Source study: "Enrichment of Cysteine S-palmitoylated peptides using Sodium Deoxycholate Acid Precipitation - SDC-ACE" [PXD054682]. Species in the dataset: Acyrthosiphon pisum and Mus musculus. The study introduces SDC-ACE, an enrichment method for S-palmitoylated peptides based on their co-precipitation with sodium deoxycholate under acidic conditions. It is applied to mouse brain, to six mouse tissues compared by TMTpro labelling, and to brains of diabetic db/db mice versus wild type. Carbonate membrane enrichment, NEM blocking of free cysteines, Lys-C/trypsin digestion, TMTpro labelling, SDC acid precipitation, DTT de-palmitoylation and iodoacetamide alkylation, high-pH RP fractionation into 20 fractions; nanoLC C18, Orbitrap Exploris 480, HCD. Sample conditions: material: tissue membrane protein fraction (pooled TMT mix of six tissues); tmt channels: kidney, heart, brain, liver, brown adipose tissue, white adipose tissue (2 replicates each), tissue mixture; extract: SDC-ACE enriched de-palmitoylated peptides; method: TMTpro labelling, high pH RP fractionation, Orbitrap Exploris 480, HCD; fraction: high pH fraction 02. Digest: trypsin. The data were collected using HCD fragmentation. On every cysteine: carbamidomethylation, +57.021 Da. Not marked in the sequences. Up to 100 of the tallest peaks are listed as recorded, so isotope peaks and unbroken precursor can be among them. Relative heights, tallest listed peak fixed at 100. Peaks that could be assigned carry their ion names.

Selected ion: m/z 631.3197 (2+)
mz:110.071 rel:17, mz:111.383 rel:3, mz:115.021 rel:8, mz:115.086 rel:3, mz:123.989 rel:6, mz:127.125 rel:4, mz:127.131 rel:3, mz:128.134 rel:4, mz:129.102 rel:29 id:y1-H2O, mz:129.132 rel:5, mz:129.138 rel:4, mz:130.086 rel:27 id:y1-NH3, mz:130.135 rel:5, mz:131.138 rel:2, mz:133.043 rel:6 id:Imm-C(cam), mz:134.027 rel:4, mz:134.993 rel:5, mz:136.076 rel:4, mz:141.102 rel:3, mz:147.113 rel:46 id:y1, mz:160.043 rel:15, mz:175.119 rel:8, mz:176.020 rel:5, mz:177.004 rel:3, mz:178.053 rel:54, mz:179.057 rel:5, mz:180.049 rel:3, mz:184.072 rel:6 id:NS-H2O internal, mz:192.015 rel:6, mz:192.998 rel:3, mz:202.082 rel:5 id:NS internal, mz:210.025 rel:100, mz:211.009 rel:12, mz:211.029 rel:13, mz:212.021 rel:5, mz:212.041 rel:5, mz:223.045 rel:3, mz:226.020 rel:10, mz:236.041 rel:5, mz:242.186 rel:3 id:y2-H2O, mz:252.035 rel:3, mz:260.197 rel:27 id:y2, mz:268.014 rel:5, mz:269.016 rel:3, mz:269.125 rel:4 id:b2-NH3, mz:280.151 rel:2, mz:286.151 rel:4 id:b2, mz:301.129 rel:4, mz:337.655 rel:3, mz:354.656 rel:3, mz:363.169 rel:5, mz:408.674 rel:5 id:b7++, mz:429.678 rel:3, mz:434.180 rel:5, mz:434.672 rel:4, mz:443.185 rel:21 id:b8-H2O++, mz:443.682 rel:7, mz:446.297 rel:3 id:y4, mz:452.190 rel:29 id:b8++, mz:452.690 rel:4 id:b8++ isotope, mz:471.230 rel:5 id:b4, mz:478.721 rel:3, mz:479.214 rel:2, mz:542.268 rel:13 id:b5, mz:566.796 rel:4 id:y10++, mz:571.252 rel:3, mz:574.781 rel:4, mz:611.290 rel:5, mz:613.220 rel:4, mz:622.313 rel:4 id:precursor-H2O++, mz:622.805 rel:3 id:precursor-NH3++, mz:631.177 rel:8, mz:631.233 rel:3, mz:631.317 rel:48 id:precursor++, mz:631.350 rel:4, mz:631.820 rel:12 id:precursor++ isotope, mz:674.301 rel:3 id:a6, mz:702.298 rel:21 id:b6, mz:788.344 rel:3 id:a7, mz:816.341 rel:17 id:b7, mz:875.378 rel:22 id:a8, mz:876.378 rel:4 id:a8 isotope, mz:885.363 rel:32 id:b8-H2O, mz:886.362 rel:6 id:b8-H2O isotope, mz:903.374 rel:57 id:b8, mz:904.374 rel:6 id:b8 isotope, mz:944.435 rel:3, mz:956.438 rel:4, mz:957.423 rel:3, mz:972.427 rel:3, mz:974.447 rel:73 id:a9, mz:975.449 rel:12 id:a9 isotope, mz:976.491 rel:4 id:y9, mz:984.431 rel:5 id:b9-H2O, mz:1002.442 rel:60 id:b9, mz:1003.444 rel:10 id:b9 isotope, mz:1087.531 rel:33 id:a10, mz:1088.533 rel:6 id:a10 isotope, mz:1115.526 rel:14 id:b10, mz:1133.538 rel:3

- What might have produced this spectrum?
  1) ERANACNSVIK, 0.99

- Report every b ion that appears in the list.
  b2, b4, b5, b6, b7, b8, b9 and b10.

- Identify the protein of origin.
  Sarcoplasmic/endoplasmic reticulum calcium ATPase 2 (Atp2a2, O55143, Mus musculus), residues 466 to 476.

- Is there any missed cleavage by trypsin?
  No cut occurred after R2, so the count is 1.